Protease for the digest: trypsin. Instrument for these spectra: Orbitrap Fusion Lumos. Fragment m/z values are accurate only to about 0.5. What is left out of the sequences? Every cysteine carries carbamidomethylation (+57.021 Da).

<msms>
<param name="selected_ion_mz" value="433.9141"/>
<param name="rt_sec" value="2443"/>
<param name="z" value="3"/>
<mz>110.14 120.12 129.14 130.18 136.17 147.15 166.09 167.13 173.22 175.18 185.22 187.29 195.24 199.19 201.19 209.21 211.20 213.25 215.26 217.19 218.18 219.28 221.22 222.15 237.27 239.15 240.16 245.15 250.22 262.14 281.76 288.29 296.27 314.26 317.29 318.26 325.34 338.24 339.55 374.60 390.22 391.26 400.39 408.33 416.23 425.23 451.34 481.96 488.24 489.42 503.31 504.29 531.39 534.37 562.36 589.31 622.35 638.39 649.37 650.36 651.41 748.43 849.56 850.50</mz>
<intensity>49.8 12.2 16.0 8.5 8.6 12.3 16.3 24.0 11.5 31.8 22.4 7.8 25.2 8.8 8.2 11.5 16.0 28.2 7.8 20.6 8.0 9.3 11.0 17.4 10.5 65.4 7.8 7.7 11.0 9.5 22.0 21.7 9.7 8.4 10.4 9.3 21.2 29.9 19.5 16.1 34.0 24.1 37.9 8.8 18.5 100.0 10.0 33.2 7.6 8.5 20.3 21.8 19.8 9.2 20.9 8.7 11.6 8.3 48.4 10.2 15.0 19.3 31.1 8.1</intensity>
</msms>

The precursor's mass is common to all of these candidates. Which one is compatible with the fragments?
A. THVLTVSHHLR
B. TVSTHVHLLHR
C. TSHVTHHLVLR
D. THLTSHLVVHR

Answer: A

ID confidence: firm, 99%
Assignments: 110.14 H immonium, 120.12 b2^2+, 175.18 y1, 211.20 a2, 213.25 y3^2+, 239.15 b2, 281.76 y4^2+, 288.29 y2, 325.34 y5^2+, 338.24 b3, 400.39 y10^3+, 425.23 y3 or y7^2+, 451.34 b4, 481.96 y8^2+, 531.39 y9^2+, 534.37 b5-H2O, 562.36 y4, 649.37 y5, 650.36 y5 13C, 651.41 b6, 748.43 y6, 849.56 y7, 850.50 y7 13C